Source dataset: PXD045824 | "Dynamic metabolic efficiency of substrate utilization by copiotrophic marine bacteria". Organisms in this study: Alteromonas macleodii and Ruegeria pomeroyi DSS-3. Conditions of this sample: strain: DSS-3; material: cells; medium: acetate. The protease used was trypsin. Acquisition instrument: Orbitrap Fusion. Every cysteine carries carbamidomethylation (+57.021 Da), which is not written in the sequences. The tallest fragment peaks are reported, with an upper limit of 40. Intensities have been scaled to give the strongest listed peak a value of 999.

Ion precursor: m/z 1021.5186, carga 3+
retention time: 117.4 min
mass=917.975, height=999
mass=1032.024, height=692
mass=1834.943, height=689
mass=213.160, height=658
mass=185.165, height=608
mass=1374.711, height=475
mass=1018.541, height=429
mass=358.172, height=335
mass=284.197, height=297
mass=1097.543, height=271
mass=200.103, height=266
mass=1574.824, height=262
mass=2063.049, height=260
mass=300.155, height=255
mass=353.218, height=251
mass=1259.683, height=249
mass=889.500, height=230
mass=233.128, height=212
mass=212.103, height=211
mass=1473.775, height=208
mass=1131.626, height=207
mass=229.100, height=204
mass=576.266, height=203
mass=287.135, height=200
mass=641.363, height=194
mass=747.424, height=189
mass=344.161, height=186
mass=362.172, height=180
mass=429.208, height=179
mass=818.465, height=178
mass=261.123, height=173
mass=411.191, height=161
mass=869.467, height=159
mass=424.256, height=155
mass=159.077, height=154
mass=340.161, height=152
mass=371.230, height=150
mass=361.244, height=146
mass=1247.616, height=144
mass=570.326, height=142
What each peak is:
917.975 y16 2+
1032.024 y18 2+
1834.943 y16
213.160 b2
185.165 a2
1374.711 y12
1018.541 y9
358.172 int ASAQ
284.197 b3
1097.543 y19 2+
200.103 int AQ
1574.824 y14
2063.049 y18
300.155 int ALD
353.218 b4-H2O
1259.683 y11
889.500 y8
233.128 int PY-CO
1473.775 y13
1131.626 y10
229.100 int MP
576.266 int PYTVD
287.135 int SAQ
641.363 b7
747.424 y6
344.161 int PYT-H2O
362.172 int PYT
818.465 y7
261.123 int PY
869.467 b9
424.256 b5-H2O
159.077 int AS
371.230 b4
361.244 y3
570.326 b6
Suggested sequence: LVASAQALDMPMPYTVDQIEAAKEETLK 99%
Formula: C134H220N32O45S2
Monoisotopic mass: 3061.5352 Da
Error: -0.4 ppm
Bond coverage: 18 of 27
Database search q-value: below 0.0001
Source protein: Branched-chain-amino-acid aminotransferase (ilvE, Q5LX36)
Residues: 59-86
Organism: Ruegeria pomeroyi
Stretches of unproven order: L1-V2, A5-Q6, L8-D9, P11-M12, P13-Y14, K23-E25, T26-K28